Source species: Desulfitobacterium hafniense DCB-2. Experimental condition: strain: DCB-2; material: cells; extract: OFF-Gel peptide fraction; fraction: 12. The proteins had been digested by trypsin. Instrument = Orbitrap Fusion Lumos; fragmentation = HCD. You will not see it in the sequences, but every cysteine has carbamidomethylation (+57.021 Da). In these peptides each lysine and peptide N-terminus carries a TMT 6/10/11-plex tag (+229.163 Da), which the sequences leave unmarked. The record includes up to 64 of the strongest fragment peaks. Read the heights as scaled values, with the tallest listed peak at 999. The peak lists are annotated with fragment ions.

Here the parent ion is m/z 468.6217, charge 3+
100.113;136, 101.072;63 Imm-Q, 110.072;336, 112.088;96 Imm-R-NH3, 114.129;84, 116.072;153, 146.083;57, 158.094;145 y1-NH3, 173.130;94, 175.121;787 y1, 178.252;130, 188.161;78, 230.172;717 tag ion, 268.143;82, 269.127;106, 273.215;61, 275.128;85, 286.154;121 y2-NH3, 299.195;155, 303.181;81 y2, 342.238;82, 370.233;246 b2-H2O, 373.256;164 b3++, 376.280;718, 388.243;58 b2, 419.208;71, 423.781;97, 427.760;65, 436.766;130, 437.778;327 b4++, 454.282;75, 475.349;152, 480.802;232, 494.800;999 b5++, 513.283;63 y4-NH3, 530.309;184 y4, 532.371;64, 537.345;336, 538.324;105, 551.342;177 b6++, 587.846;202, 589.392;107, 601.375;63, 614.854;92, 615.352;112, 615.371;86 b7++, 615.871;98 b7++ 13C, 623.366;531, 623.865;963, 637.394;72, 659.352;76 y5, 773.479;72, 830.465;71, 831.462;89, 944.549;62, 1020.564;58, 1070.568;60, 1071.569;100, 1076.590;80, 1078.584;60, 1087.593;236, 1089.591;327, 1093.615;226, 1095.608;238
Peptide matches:
* GTKENIQR 99%
PTMs: only the fixed ones
Chemical formula: C54[13C]8H108N16[15N]2O18
Calculated monoisotopic mass: 1402.8298 Da
Error: +9.6 ppm
Explained intensity: 37%
Backbone bonds with an ion: 6 of 7
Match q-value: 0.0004
Source protein: Acetyl-coenzyme A carboxylase carboxyl transferase subunit alpha (accA, B8FTK8)
Location: 119-126
Protein's organism: Desulfitobacterium hafniense
Order taken from the database: G1-T2